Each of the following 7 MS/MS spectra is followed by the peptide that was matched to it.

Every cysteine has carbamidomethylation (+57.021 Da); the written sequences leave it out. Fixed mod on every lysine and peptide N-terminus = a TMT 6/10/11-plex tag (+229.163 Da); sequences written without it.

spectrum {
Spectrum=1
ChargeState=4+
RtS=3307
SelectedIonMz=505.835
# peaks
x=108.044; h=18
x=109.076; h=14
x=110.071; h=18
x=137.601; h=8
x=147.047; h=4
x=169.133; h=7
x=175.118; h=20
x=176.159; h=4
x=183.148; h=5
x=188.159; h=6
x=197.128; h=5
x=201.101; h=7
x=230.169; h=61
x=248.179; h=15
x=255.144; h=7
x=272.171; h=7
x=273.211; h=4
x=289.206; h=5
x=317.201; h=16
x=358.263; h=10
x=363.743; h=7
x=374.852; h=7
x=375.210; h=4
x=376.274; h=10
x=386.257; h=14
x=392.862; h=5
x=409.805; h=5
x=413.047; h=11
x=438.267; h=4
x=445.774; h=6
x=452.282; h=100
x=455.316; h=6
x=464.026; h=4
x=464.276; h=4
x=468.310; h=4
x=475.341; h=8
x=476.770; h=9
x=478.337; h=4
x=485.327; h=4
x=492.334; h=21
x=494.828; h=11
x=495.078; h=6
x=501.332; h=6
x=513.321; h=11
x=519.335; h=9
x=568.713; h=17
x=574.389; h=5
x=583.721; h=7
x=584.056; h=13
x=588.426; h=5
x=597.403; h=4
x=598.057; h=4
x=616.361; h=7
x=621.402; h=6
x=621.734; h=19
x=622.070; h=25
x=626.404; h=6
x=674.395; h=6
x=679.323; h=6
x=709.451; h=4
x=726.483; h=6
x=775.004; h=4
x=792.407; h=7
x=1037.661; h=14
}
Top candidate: SPVIKPLTPKPR
How sure: 0.99
Calculated monoisotopic mass: 2019.3177 Da; Protein match: WD repeat and HMG-box DNA-binding protein 1 (Wdhd1, P59328); Order not shown by the fragments: P2-V3, P6-L7, P9-K10
Fragment annotation:
175.118 → y1
272.171 → y2
726.483 → y4
363.743 → y4++
1037.661 → y7
519.335 → y7++
568.713 → y11+++
317.201 → b1
513.321 → b3
626.404 → b4
492.334 → b5++
597.403 → b7++
583.721 → b10+++
255.144 → y2-NH3
709.451 → y4-NH3
289.206 → a1
386.257 → a2
485.327 → a3
501.332 → prec-H2O++++
230.169 → whole tag
584.056 → b10+++ M+1

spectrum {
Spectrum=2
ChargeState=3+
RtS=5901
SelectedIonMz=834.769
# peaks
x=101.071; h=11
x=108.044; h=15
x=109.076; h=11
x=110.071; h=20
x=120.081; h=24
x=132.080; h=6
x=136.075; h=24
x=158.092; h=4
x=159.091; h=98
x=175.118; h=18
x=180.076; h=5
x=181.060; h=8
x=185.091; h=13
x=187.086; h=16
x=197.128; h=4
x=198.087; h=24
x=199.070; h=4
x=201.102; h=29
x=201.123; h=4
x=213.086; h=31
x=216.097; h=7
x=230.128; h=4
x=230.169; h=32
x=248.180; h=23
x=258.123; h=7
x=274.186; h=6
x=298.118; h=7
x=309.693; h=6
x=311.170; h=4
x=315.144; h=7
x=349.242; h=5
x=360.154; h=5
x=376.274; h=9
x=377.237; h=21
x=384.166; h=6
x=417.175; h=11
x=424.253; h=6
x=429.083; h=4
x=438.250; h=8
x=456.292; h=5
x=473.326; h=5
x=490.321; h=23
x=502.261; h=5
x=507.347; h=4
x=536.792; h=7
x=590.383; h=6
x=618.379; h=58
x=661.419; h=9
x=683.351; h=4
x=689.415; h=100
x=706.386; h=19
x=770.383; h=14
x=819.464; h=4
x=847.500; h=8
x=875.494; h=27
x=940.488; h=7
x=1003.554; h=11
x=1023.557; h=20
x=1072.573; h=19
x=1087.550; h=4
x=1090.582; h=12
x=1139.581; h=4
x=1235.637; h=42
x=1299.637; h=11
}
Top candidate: FIQAWQSLPDFGISYVM[Oxidation]VR
How sure: 0.99
Calculated monoisotopic mass: 2501.2980 Da; Protein match: Fermitin family homolog 3 (Fermt3, Q8K1B8); Order not shown by the fragments: P9-D10, G12-I13, Y15-M17
Fragment annotation:
175.118 → y1
274.186 → y2
683.351 → y5
770.383 → y6
940.488 → y8
1087.550 → y9
1299.637 → y11
377.237 → b1
490.321 → b2
618.379 → b3
689.415 → b4
875.494 → b5
1003.554 → b6
1090.582 → b7
158.092 → y1-NH3
456.292 → y4-CH4SO
706.386 → y6-CH4SO
819.464 → y7-CH4SO
1023.557 → y9-CH4SO
1235.637 → y11-CH4SO
1072.573 → b7-H2O
349.242 → a1
590.383 → a3
661.419 → a4
847.500 → a5
185.091 → int PD-CO
198.087 → int QS-H2O
201.123 → int SL
213.086 → int PD
216.097 → int QS
230.128 → int AW-CO
258.123 → int AW
315.144 → int WQ
360.154 → int PDF
417.175 → int PDFG
101.071 → Imm-Q
120.081 → Imm-F
136.075 → Imm-Y
159.091 → Imm-W
230.169 → whole tag

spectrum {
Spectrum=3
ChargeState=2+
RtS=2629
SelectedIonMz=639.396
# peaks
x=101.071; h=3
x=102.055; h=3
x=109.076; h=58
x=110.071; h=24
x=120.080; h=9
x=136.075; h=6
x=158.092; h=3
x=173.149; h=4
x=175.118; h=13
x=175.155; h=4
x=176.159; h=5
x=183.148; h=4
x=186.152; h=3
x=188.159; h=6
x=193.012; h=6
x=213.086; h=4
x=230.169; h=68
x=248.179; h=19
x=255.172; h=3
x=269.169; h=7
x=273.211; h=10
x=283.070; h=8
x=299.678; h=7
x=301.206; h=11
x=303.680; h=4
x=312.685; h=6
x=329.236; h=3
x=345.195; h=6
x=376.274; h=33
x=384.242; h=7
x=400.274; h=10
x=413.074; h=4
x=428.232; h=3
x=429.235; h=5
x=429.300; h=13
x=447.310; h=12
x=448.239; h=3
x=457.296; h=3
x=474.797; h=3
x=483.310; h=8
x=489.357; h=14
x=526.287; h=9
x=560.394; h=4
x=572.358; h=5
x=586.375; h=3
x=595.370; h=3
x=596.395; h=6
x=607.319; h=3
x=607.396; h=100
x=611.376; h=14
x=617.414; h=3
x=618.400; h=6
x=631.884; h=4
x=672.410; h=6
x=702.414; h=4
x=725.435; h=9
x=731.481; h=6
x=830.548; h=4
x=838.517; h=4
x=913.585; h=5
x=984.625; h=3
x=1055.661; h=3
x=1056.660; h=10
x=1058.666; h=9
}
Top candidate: AM[Oxidation]VLELK
How sure: 0.90
Calculated monoisotopic mass: 1276.7830 Da; Protein match: NEDD8 ultimate buster 1 (Nub1, P54729); Order not shown by the fragments: none
Fragment annotation:
376.274 → y1
489.357 → y2
618.400 → y3
731.481 → y4
830.548 → y5
301.206 → b1
448.239 → b2
913.585 → y6-CH4SO
384.242 → b2-CH4SO
483.310 → b3-CH4SO
596.395 → b4-CH4SO
725.435 → b5-CH4SO
838.517 → b6-CH4SO
273.211 → a1
607.396 → prec-CH4SO++
102.055 → Imm-E
230.169 → whole tag

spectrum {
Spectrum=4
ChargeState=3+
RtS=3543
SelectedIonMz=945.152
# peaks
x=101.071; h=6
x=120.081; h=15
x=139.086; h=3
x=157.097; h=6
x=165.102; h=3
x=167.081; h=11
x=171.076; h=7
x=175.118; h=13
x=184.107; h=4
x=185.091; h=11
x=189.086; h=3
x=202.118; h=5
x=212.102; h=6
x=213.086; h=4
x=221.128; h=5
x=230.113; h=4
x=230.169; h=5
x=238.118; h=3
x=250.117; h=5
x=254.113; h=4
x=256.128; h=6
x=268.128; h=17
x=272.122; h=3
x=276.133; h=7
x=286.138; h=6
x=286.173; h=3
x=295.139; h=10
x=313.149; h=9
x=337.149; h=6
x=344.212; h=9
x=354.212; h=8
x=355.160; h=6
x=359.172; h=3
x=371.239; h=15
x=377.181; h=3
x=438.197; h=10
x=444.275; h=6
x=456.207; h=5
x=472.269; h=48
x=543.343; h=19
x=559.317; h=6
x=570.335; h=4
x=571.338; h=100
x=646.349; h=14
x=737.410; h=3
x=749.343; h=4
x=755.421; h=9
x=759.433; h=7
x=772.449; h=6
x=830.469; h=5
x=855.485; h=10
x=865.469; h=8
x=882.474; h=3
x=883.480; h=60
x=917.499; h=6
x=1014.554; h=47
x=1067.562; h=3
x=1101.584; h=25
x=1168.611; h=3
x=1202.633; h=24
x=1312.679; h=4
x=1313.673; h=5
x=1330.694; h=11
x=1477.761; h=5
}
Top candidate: NQVPSQPSTSTFQTSPSALSSTPVR
How sure: 0.99
Calculated monoisotopic mass: 2832.4457 Da; Protein match: Nuclear receptor corepressor 1 (Ncor1, Q5RIM6); Order not shown by the fragments: P4-S5, P7-S8, S10-T11, S21-T22, P23-V24
Fragment annotation:
175.118 → y1
371.239 → y3
559.317 → y5
646.349 → y6
759.433 → y7
830.469 → y8
917.499 → y9
1014.554 → y10
1101.584 → y11
1202.633 → y12
1330.694 → y13
1477.761 → y14
344.212 → b1
472.269 → b2
571.338 → b3
755.421 → b5
883.480 → b6
1067.562 → b8
1168.611 → b9
354.212 → y3-NH3
1312.679 → y13-H2O
1313.673 → y13-NH3
737.410 → b5-H2O
865.469 → b6-H2O
444.275 → a2
543.343 → a3
855.485 → a6
157.097 → int PS-CO
167.081 → int PS-H2O
171.076 → int ST-H2O
185.091 → int PS
189.086 → int ST
202.118 → int QT-CO
212.102 → int QT-H2O
230.113 → int QT
238.118 → int PSA-H2O
254.113 → int SPS-H2O
256.128 → int PSA
268.128 → int PST-H2O
272.122 → int SPS
276.133 → int FQ
286.138 → int PST
295.139 → int PSQ-H2O
313.149 → int PSQ
359.172 → int TFQ-H2O
377.181 → int TFQ
101.071 → Imm-Q
120.081 → Imm-F
230.169 → whole tag

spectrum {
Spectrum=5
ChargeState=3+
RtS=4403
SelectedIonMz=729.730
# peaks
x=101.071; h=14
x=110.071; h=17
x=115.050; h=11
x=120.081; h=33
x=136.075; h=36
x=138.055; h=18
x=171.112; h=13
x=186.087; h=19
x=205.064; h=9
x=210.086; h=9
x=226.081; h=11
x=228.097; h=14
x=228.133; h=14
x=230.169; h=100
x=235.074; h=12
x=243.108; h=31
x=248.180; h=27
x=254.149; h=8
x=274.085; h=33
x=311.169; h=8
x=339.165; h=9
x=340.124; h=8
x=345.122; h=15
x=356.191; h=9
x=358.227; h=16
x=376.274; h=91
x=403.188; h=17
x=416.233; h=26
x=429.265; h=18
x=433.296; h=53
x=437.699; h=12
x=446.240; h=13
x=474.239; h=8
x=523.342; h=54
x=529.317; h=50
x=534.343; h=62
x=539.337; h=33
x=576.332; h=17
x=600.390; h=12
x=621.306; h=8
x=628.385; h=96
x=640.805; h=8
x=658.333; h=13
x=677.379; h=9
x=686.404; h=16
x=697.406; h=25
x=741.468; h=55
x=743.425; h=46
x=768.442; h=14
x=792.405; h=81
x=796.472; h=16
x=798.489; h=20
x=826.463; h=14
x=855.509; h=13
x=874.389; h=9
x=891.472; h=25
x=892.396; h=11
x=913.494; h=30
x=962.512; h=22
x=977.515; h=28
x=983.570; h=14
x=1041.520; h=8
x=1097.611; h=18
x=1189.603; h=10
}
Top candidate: GEIVIGGQNISM[Oxidation]GYFK
How sure: 0.99
Calculated monoisotopic mass: 2186.1811 Da; Protein match: Long-chain-fatty-acid--CoA ligase 4 (Acsl4, Q9QUJ7); Order not shown by the fragments: G1-E2, I10-M12
Fragment annotation:
376.274 → y1
523.342 → y2
686.404 → y3
743.425 → y4
416.233 → b2
529.317 → b3
628.385 → b4
741.468 → b5
798.489 → b6
855.509 → b7
983.570 → b8
1097.611 → b9
826.463 → y5-CH4SO
913.494 → y6-CH4SO
658.333 → y9-NH3++
600.390 → a4
228.133 → int IGG
243.108 → int GGQ
356.191 → int QNI
101.071 → Imm-Q
120.081 → Imm-F
136.075 → Imm-Y
230.169 → whole tag

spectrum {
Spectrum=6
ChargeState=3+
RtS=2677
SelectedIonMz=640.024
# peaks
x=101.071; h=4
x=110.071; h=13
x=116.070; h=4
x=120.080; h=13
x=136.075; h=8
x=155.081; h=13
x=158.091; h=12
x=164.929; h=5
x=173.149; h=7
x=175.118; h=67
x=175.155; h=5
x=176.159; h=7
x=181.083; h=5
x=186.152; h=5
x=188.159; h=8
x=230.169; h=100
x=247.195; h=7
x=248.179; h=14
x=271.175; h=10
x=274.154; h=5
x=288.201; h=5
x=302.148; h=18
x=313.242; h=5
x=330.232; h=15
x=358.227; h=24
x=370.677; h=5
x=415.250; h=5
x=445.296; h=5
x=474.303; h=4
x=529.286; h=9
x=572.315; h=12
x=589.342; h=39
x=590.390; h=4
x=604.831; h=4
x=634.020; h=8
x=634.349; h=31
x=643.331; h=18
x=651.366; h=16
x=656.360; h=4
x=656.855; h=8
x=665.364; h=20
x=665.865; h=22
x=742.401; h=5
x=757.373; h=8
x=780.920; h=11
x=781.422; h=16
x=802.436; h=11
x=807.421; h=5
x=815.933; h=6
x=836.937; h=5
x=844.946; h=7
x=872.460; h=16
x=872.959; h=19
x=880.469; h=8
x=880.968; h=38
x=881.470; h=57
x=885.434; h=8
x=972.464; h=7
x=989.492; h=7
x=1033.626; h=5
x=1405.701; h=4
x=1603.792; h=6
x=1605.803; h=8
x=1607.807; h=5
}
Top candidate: QGNNNQSKPGFLR
How sure: 0.99
Calculated monoisotopic mass: 1917.0586 Da; Protein match: RNA-binding protein 27 (Rbm27, Q5SFM8); Order not shown by the fragments: P9-G10
Fragment annotation:
175.118 → y1
288.201 → y2
589.342 → y5
1033.626 → y7
780.920 → y12++
358.227 → b1
415.250 → b2
529.286 → b3
643.331 → b4
757.373 → b5
885.434 → b6
972.464 → b7
665.364 → b8++
742.401 → b10++
815.933 → b11++
158.091 → y1-NH3
271.175 → y2-NH3
572.315 → y5-NH3
656.360 → b8-H2O++
656.855 → b8-NH3++
807.421 → b11-NH3++
330.232 → a1
634.020 → prec-H2O+++
634.349 → prec-NH3+++
155.081 → int PG
302.148 → int PGF
445.296 → int SK
101.071 → Imm-Q
120.080 → Imm-F
230.169 → whole tag
665.865 → b8++ M+1
781.422 → y12++ M+1

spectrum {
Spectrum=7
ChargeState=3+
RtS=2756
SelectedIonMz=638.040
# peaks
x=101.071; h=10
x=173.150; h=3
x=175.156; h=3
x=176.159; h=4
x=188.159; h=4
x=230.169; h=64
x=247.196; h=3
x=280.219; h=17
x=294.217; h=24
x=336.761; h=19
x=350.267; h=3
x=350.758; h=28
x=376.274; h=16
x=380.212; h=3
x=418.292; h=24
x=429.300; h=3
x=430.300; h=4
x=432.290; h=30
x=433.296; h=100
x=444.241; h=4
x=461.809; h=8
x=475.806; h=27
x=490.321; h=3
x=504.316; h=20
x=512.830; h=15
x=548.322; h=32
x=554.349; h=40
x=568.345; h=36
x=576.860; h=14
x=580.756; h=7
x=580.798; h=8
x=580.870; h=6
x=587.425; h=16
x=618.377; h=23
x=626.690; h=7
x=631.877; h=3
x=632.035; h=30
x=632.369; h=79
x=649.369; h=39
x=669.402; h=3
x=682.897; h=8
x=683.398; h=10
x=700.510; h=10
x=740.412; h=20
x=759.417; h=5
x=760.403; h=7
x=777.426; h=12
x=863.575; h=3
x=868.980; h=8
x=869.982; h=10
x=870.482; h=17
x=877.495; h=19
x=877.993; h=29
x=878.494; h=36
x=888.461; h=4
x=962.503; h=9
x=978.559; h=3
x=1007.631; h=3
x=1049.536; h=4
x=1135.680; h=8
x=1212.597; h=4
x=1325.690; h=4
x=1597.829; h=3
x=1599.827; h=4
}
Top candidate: KLYSGQQTDGK
How sure: 0.99
Calculated monoisotopic mass: 1911.1034 Da; Protein match: Tyrosine-protein kinase ZAP-70 (Zap70, P43404); Order not shown by the fragments: none
Fragment annotation:
376.274 → y1
433.296 → y2
548.322 → y3
649.369 → y4
777.426 → y5
962.503 → y7
1049.536 → y8
1212.597 → y9
1325.690 → y10
587.425 → b1
294.217 → b1++
700.510 → b2
350.758 → b2++
863.575 → b3
432.290 → b3++
475.806 → b4++
1007.631 → b5
504.316 → b5++
1135.680 → b6
568.345 → b6++
632.369 → b7++
682.897 → b8++
740.412 → b9++
759.417 → y5-H2O
760.403 → y5-NH3
380.212 → y5-H2O++
888.461 → y6-NH3
444.241 → y6-H2O++
632.035 → prec-H2O+++
101.071 → Imm-Q
230.169 → whole tag
683.398 → b8++ M+1

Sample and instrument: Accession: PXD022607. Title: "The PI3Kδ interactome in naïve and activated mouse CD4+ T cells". The sample derives from Mus musculus. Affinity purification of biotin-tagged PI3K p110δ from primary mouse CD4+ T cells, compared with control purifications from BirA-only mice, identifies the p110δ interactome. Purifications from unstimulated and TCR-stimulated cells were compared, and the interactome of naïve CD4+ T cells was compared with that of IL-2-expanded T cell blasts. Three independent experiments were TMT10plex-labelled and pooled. Sample details: material: CD4+ T cell blasts; extract: streptavidin affinity purification; mixed: p110δ-AviTag vs control pull-down, unstimulated vs TCR-stimulated. The protease used was trypsin. Mass spectrometer Q Exactive Plus, fragmentation HCD.